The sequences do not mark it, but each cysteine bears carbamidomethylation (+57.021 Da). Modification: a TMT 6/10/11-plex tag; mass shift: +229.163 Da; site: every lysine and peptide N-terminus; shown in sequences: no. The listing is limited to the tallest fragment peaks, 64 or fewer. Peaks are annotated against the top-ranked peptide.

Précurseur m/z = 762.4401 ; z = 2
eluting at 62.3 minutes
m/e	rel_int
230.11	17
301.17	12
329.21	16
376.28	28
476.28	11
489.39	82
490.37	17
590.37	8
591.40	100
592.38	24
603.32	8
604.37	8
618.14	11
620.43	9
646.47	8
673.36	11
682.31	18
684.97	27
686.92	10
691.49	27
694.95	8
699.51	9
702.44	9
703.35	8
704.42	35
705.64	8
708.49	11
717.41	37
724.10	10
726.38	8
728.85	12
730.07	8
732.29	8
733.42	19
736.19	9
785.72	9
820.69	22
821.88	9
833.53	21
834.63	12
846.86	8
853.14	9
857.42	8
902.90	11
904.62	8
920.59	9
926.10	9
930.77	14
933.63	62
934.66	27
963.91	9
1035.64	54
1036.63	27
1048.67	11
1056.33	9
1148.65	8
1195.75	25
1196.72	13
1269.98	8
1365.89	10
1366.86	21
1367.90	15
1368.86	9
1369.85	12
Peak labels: y1 +K (376.28), y2 +L (489.39), y3 +D (604.37), y4 +S (691.49), y6 +LE (933.63), y7 +D (1048.67), y8 +F (1195.75), b1 +V (329.21), b2 +F (476.28), b3 +D (591.40), b4 +L (704.42), b5 +E (833.53), b6 +S (920.59), b7 +D (1035.64), b8 +L (1148.65), y2 13C (490.37), b3 13C (592.38), b5 13C (834.63), y6 13C (934.66), b7 13C (1036.63), y8 13C (1196.72)
Assignment: VFDLESDLK
Match probability: 99%
Modifications: only the fixed ones; Theoretical neutral mass: 1522.8649 Da; Error: +0.5 ppm; Matched intensity: 55%; Cleavages seen: 8 of 8; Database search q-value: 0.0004; Measured neutral mass: 1522.866 Da

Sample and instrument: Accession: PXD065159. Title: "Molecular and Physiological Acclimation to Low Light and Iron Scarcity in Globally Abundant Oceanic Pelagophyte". The biological source of the sample is Pelagomonas calceolata. Sample details: strain: CCMP1756; material: cells; medium: Aquil synthetic seawater; mixed conditions: iron replete, deplete and resupply at high and low light, day and night, plus pooled reference; fraction: 9. Cleavage enzyme: trypsin. Precursors were fragmented using CID; instrument: LTQ Orbitrap Velos. Fragment masses are of low resolution, good to about 0.5 m/z.